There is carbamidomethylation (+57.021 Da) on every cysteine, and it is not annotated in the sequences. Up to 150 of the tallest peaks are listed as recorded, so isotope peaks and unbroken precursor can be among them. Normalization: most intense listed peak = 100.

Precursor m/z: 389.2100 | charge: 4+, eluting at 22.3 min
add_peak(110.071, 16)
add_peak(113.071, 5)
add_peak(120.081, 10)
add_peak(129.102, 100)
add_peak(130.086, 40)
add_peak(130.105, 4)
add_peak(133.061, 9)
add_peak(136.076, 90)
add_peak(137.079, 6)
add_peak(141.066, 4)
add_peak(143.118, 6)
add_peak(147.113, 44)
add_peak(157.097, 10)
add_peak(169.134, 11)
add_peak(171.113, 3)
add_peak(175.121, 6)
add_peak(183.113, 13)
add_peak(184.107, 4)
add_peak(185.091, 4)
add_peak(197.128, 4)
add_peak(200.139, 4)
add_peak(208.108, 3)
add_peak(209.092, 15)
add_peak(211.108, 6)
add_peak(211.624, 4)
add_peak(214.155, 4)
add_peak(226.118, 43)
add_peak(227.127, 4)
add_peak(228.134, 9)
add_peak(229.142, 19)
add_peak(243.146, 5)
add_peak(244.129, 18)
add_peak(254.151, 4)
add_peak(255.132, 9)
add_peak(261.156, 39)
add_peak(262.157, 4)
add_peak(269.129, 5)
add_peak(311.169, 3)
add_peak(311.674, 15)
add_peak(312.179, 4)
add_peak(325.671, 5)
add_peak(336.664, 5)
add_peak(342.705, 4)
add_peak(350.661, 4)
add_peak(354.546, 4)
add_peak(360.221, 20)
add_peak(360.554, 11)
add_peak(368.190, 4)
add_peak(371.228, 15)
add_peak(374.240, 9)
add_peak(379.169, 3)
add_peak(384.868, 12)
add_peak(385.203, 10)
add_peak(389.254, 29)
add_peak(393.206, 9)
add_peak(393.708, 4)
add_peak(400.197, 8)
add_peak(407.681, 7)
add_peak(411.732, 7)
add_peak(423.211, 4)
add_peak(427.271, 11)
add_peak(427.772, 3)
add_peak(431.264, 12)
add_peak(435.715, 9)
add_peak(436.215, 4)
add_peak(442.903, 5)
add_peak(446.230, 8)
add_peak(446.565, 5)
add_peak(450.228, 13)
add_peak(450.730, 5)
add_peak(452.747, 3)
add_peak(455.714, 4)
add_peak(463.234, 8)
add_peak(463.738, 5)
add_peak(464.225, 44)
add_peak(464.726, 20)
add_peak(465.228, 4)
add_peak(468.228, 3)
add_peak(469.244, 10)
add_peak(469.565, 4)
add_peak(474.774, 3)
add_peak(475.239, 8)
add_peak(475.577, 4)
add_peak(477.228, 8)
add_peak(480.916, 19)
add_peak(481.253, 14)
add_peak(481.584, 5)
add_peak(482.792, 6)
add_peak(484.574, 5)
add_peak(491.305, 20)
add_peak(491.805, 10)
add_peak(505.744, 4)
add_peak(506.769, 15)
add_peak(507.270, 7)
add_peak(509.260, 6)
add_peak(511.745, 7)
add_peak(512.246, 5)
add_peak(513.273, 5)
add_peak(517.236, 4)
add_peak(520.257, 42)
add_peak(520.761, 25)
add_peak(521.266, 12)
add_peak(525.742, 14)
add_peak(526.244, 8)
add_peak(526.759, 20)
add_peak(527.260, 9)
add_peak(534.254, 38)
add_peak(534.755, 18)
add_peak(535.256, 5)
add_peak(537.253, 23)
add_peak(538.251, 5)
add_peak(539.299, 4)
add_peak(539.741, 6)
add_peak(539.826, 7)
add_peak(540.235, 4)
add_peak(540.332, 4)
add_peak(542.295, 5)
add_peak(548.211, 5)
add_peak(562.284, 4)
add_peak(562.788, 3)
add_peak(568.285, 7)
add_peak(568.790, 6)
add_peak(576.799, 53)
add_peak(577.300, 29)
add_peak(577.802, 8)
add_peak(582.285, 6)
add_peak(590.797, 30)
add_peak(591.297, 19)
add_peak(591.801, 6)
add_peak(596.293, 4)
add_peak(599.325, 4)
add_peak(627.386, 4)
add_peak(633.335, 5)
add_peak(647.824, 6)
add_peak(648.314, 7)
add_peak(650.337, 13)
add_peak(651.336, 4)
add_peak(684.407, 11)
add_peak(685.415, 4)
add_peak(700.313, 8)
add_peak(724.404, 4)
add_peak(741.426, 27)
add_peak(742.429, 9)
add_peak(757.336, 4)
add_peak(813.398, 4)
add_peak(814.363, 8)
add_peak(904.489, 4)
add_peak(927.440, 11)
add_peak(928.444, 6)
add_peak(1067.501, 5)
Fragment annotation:
  147.113 y1 +K
  261.156 y2 +N
  374.240 y3 +L
  431.264 y4 +G
  627.386 y6 +LT[-18.0106]
  684.407 y7 +G
  342.705 y7++
  741.426 y8 +G
  904.489 y9 +Y
  452.747 y9++
  599.325 y11++ +RH
  442.903 y12+++ +E
  480.916 y13+++ +N
  228.134 b2 +LN
  513.273 b4 +ER
  650.337 b5 +H
  325.671 b5++
  813.398 b6 +Y
  435.715 b7++ +G
  927.440 b8 +G
  464.225 b8++
  562.284 b10++ +LT[-18.0106]
  590.797 b11++ +G
  129.102 y1-H2O
  130.086 y1-NH3
  243.146 y2-H2O
  244.129 y2-NH3
  724.404 y8-NH3
  211.108 b2-NH3
  455.714 b8-NH3++
  582.285 b11-NH3++
  200.139 a2
  254.151 GLT[-18.0106] internal
  311.169 GGLT[-18.0106] internal
  400.197 NER internal
  423.211 ERH internal
  537.253 NERH internal
  110.071 immonium H
  136.076 immonium Y
  130.105 y1-H2O iso1
  137.079 immonium Y iso1
  262.157 y2 iso1
  436.215 b7++ iso1
  464.726 b8++ iso1
  465.228 b8++ iso2
  481.253 y13+++ iso1
  481.584 y13+++ iso2
  562.788 b10++ iso1
  591.297 b11++ iso1
  591.801 b11++ iso2
  651.336 b5 iso1
  685.415 y7 iso1
  742.429 y8 iso1
  928.444 b8 iso1
Peptide call: LNERHYGGLT[-18.0106]GLNK
Probability: 90%
Modified residues: dehydration on T10
Elemental formula: C68H108N22O20
Mass error: -0.1 ppm
Share of listed intensity explained: 45%
Bonds covered: 12 of 13

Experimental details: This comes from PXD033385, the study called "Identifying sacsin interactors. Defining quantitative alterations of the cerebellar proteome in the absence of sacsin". The study covers Homo sapiens and Mus musculus. Sample conditions: strain: C57BL/6; material: cerebellum; genotype: wild type; extract: whole tissue lysate (8 M urea); method: Orbitrap Exploris 480. Enzyme used for proteolysis: trypsin. Spectra were acquired by HCD fragmentation.